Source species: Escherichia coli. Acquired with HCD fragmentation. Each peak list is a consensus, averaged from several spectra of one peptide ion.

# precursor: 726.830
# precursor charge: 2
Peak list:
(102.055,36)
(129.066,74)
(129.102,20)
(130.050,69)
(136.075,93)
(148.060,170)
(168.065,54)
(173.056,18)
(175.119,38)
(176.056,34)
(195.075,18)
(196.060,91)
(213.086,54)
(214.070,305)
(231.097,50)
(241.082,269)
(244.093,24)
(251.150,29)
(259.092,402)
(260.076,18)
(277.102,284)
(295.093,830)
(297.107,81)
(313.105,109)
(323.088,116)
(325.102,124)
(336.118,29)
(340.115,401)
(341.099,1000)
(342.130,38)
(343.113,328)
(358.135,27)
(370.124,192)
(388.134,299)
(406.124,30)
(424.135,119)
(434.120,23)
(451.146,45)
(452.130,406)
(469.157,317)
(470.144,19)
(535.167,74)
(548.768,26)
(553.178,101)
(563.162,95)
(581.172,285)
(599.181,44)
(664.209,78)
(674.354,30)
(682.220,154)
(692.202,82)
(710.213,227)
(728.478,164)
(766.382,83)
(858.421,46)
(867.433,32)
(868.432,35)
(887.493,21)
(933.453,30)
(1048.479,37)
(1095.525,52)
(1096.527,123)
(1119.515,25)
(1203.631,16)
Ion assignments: 175.12 y1+ +R; 766.38 y6+; 867.43 y7+ +T; 1095.53 y9+ +PM; 173.06 b2+ +N[Deamidated]G; 244.09 b3+ +A; 358.14 b4+ +N; 102.06 immonium E; 868.43 y7+ M+1
Call: N[Deamidated]GANPMTPEEVHR (prob. 0.99)
Calculated monoisotopic mass: 1451.6463 Da; Matched intensity: 4%; Cleavages seen: 6 of 12; From protein: Cell shape-determining protein MreC (mreC, P16926); Location: 275-287; Protein's organism: Escherichia coli; Order not fixed by the main ion series: N1-G2, P5-M6, P8-H12